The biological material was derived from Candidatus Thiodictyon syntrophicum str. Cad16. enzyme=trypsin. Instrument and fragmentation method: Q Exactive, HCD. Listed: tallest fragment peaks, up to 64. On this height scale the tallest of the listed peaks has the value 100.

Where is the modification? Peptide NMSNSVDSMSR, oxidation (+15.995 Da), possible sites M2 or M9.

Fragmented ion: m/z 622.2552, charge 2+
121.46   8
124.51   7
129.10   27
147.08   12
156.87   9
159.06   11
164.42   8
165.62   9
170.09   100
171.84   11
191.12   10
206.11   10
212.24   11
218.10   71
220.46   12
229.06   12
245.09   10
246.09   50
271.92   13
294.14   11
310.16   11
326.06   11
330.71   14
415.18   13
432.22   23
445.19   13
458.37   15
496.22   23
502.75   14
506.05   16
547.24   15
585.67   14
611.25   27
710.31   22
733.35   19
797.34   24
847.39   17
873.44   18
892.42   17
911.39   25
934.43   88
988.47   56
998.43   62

Site: M9. Peptide: NMSNSVDSM[+15.9949]SR. b2 at 246.09, y5 at 611.25 and y9 at 998.43: consistent with M9, not with M2.

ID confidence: secure
Fragment assignments:
218.10 → a2
229.06 → b2-17
246.09 → b2
432.22 → y4-64
496.22 → y4
547.24 → y5-64
611.25 → y5
710.31 → y6
733.35 → y7-64
797.34 → y7
847.39 → y8-64
911.39 → y8
934.43 → y9-64
998.43 → y9